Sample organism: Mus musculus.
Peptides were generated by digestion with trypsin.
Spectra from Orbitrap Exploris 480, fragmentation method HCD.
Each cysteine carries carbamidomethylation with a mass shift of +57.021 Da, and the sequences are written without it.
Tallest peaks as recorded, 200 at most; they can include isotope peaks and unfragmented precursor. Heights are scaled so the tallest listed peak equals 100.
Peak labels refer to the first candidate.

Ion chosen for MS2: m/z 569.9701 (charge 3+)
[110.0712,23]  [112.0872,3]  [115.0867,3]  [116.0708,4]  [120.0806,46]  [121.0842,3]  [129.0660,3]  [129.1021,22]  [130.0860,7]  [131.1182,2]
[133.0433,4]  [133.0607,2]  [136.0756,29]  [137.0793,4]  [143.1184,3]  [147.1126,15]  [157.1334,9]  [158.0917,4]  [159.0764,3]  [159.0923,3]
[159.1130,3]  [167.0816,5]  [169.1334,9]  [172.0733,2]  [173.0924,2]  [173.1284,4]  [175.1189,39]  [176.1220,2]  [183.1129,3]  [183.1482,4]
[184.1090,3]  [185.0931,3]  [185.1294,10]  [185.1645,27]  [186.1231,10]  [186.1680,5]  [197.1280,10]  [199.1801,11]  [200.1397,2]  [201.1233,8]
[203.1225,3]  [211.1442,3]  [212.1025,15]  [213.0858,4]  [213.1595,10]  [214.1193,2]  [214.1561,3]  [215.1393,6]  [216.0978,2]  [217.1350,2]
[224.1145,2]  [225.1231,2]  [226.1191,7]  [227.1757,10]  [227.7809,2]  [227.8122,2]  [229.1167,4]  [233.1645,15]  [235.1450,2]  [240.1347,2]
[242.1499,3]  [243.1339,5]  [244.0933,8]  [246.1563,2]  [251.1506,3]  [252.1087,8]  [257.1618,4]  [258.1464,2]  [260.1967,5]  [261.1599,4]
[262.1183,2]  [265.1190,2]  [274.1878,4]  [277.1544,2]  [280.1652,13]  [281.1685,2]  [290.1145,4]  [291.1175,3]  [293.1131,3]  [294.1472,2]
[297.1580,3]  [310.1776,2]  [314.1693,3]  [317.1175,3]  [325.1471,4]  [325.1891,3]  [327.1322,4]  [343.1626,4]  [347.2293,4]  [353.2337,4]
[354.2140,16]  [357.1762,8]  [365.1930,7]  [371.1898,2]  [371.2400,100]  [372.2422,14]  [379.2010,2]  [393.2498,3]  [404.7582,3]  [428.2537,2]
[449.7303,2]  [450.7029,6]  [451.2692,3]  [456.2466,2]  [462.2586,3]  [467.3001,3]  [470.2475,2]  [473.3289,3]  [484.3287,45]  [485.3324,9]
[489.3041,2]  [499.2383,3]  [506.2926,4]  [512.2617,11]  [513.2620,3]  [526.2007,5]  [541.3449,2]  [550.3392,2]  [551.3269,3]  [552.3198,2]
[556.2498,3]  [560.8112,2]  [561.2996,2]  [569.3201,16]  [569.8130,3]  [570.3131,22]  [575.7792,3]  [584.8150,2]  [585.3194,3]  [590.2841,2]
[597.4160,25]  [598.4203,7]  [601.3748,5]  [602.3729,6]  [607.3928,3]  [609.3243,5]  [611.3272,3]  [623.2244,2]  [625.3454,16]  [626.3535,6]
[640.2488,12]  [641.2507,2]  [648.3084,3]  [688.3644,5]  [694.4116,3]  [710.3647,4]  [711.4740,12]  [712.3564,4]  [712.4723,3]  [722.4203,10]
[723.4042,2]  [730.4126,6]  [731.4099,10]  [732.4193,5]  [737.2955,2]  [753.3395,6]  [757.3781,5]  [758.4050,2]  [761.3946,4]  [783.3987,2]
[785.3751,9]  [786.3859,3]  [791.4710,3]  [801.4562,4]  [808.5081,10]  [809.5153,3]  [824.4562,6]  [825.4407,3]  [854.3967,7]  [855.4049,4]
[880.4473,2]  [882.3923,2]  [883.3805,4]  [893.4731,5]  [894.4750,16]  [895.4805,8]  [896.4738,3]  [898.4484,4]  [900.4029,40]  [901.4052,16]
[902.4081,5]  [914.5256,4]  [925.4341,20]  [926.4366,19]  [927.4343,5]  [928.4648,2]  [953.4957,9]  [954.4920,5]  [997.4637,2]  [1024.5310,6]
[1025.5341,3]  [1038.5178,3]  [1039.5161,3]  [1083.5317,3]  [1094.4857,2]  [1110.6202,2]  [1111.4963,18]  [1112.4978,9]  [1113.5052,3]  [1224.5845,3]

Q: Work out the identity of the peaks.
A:
imm H 110.0712
imm R-NH3 112.0872
imm F 120.0806
imm F iso1 121.0842
imm C(cam) 133.0433
y1-NH3 158.0917
internal PV-CO 169.1334
y1 175.1189
y1 iso1 176.1220
internal IP-CO 183.1482
internal PN-CO 184.1090
internal DP-CO 185.0931
y3²⁺ 186.1231
internal PV 197.1280
internal II-CO 199.1801
internal IP 211.1442
internal PN 212.1025
internal DP 213.0858
internal NH-CO 224.1145
internal II 227.1757
a2 233.1645
internal HL 251.1506
internal NH 252.1087
y2-NH3 257.1618
b2 261.1599
y2 274.1878
internal PNI 325.1891
internal DPN 327.1322
y3-NH3 354.2140
internal INH 365.1930
y3 371.2400
y3 iso1 372.2422
y7²⁺ 404.7582
b7²⁺ 450.7029
y4-NH3 467.3001
y4 484.3287
y4 iso1 485.3324
b8²⁺ 499.2383
b4 512.2617
b4 iso1 513.2620
b9²⁺ 556.2498
y5 597.4160
y5 iso1 598.4203
b5 625.3454
b5 iso1 626.3535
a6 757.3781
b6 785.3751
y7-NH3 791.4710
y7 808.5081
y7 iso1 809.5153
b7-H2O 882.3923
b7-NH3 883.3805
b7 900.4029
b7 iso1 901.4052
b7 iso2 902.4081
b8 997.4637
b9-NH3 1094.4857
b9 1111.4963
b9 iso1 1112.4978
b9 iso2 1113.5052
b10 1224.5845

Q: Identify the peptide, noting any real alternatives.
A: FINHLCDPNIIPVR, probability 99%

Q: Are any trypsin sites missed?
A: None.

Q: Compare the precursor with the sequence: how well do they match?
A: Calculated m/z: 569.9715; error: -2.4 ppm.